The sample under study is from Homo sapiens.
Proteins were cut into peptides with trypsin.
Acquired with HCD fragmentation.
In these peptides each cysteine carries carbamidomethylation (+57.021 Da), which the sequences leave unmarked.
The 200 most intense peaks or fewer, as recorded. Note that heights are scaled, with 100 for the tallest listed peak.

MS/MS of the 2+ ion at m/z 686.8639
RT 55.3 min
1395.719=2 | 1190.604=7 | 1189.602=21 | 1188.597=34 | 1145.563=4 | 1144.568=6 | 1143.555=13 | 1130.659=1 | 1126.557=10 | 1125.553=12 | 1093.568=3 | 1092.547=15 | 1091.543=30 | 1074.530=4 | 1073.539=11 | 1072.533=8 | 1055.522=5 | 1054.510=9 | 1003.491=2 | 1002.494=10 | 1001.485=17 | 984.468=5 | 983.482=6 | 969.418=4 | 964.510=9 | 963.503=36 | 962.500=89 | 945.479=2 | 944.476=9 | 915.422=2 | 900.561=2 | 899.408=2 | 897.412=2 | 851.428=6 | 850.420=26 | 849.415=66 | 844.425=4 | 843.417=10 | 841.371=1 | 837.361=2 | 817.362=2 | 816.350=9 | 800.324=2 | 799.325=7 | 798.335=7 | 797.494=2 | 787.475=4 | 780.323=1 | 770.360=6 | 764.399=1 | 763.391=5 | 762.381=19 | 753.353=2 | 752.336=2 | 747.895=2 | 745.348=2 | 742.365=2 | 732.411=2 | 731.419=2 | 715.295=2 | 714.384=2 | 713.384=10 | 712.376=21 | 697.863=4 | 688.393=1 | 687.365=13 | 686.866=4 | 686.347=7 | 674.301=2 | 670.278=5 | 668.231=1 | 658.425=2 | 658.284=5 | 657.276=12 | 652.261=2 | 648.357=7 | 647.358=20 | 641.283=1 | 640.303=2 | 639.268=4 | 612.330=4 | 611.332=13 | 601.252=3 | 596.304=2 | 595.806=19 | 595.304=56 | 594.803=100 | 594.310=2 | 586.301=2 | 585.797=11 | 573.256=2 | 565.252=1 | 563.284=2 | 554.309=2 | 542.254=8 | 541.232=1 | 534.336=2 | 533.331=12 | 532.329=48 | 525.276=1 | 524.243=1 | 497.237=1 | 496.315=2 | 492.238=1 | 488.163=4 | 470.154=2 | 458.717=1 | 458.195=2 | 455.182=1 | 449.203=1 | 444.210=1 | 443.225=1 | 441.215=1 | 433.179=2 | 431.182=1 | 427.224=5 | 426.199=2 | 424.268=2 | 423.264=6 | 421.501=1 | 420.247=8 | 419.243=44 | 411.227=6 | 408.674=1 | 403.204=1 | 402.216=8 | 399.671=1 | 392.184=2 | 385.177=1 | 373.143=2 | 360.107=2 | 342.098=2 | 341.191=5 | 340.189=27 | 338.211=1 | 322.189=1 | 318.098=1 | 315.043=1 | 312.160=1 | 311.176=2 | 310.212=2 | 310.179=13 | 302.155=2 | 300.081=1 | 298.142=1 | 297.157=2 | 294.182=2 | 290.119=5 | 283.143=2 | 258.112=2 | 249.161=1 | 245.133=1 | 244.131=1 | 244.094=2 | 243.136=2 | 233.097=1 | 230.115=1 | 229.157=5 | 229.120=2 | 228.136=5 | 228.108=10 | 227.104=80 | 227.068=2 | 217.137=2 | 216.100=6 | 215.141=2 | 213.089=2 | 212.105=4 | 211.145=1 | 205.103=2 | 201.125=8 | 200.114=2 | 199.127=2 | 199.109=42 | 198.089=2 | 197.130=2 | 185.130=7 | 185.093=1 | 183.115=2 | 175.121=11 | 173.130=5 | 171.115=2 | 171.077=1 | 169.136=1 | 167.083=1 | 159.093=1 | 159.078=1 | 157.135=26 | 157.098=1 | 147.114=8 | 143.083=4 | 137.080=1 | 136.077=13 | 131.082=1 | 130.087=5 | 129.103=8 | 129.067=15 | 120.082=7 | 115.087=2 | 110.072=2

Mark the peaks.
- y1, 175.121
- y2, 322.189
- y3, 419.243
- y4, 532.329
- y5, 647.358
- y6, 762.381
- y7, 849.415
- y8, 962.500
- y9, 1091.543
- y10, 1188.597
- y10(2+), 594.803
- b2, 185.130
- b4, 411.227
- y3-NH3, 402.216
- y9-H2O, 1073.539
- y10-H2O(2+), 585.797
- a2, 157.135
- precursor(2+), 686.866
- internal-LS-CO, 173.130
- internal-LS-H2O, 183.115
- internal-PQ(deam)-CO, 199.109
- internal-LS, 201.125
- internal-LP, 211.145
- internal-Q(deam)L-CO, 215.141
- internal-PQ(deam), 227.104
- internal-DI, 229.120
- internal-Q(deam)L, 243.136
- internal-SDD, 318.098
- internal-LPQ(deam), 340.189
- internal-PQ(deam)LS, 427.224
- internal-LSDD, 431.182
- internal-PQ(deam)LSDD, 657.276
- immonium F, 120.082
- internal-PQ(deam)-CO 13C, 200.114
- internal-PQ(deam) 13C, 228.108
- internal-LPQ(deam) 13C, 341.191
- y3 13C, 420.247
- y4 13C, 533.331
- y4 13C2, 534.336
- y10-H2O(2+) 13C, 586.301
- y10(2+) 13C, 595.304
- y10(2+) 13C2, 595.806
- y10(2+) 13C3, 596.304
- y5 13C, 648.357
- internal-PQ(deam)LSDD 13C, 658.284
- y6 13C, 763.391
- y6 13C2, 764.399
- y7 13C, 850.420
- y7 13C2, 851.428
- y8 13C, 963.503
- y8 13C2, 964.510
- y9 13C, 1092.547
- y10 13C, 1189.602
- y10 13C2, 1190.604

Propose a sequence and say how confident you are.
ALPQ(deam)LSDDIPFR (99%)

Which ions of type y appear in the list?
y1, y2, y3, y4, y5, y6, y7, y8, y9 and y10.